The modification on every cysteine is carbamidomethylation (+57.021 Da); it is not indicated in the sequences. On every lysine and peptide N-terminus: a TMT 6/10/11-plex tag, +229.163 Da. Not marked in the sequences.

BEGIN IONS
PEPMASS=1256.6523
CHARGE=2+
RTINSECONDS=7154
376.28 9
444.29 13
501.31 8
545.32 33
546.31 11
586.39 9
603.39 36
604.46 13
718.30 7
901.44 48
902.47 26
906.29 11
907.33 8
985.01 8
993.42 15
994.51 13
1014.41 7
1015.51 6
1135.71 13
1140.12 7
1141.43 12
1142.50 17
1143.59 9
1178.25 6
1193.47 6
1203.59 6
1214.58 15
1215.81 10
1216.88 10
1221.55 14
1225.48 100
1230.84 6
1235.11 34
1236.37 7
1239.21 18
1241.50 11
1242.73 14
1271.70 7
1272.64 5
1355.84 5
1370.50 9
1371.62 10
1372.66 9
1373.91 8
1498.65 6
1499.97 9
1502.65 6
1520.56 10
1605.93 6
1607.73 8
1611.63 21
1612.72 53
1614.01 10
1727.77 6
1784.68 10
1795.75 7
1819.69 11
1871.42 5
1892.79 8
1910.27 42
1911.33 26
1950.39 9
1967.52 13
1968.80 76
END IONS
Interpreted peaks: 376.28 (y1); 603.39 (y3); 718.30 (y4); 906.29 (y6); 993.42 (y7); 1241.50 (y9); 1370.50 (y10); 1498.65 (y11); 1611.63 (y12); 444.29 (b2); 545.32 (b3); 901.44 (b7); 1014.41 (b8); 1142.50 (b9); 1271.70 (b10); 586.39 (y3-NH3); 1355.84 (b11-NH3); 1502.65 (b12-NH3); 1892.79 (b16-NH3); 546.31 (b3 isotope); 604.46 (y3 isotope); 902.47 (b7 isotope); 1143.59 (b9 isotope); 1272.64 (b10 isotope)
Peptide call: TLTPSGDLQETFSGMDQVK
ID confidence: confident, 99%
Elemental formula: C103[13C]8H180N24[15N]2O37S | Calculated mass: 2511.2933 Da | Protein match: Presequence protease, mitochondrial (Pitrm1, Q8K411) | Residues: 729-747 | Species: Mus musculus | Residues whose order the peaks leave open: T1-L2, P4-D7, T11-F12, G14-M15, Q17-V18

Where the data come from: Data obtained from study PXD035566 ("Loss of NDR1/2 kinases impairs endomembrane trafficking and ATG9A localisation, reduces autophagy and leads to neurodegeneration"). Sample from Mus musculus. The study asks how loss of the kinases NDR1 and NDR2 in neurons affects brain proteostasis, endocytosis and autophagy. Hippocampi from five neuron-specific Ndr1/2 double knockout mice and five control littermates at postnatal day 20 were TMT 10-plex labelled and analysed for total proteome and phosphoproteome. Only two runs are deposited: one high-pH fraction of the total proteome acquired with two fragmentation methods. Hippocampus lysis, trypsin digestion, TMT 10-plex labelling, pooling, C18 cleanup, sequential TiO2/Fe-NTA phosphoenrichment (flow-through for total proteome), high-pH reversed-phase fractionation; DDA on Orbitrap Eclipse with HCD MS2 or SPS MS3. Sample details: strain: C57BL/6J background; material: hippocampus; time: postnatal day 20; extract: total proteome (phospho-enrichment flow-through), high-pH reversed-phase fraction; tmt mix: 5 control and 5 Ndr1/2 double knockout hippocampi; fraction: high-pH fraction 4. Digestion protease: trypsin. The mass spectrometer used was Orbitrap Eclipse, with CID as the fragmentation method. Fragments were measured at unit resolution, so match them within 0.5 m/z.